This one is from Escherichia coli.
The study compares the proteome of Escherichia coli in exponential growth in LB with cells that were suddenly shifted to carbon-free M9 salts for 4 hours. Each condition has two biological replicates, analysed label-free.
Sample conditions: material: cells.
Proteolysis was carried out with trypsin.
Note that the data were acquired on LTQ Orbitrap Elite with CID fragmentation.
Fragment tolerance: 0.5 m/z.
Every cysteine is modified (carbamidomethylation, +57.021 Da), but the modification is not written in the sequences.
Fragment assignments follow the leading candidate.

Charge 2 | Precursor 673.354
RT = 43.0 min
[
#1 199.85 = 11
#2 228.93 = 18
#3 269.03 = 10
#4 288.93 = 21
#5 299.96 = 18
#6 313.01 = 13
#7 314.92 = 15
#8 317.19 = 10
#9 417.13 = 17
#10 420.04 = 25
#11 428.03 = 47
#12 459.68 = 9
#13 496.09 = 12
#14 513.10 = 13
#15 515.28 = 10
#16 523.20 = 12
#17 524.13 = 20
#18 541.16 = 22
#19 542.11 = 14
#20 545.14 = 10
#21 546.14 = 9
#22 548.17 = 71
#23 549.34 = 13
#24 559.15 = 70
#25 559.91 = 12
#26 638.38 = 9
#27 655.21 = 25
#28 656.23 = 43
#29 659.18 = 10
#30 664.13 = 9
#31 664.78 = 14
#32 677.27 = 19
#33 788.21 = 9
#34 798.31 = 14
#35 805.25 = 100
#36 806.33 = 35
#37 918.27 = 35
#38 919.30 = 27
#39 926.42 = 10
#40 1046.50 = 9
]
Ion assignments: {"228.93": "b2", "288.93": "y2", "299.96": "b3", "420.04": "y3", "428.03": "b4", "459.68": "y7++", "523.20": "b5-H2O", "524.13": "b5-NH3", "541.16": "b5", "548.17": "y4", "549.34": "y4 isotope", "559.15": "y9++", "659.18": "y5-H2O", "664.13": "p-H2O++", "677.27": "y5", "788.21": "y6-NH3", "798.31": "b7", "805.25": "y6", "806.33": "y6 isotope", "918.27": "y7", "926.42": "b8", "1046.50": "y8"}
Proposed sequence: LDAQLKEQMNR
Probability correct: 99%
PTMs: none
Elemental formula: C55H96N18O19S
Theoretical neutral mass: 1344.6820 Da
Matched intensity: 69%
Bond coverage: 8 of 10
Source protein: Uncharacterized protein YggN (yggN, P0ADT1)
Protein's organism: Escherichia coli
Residues the ladder does not order: L1-D2, N10-R11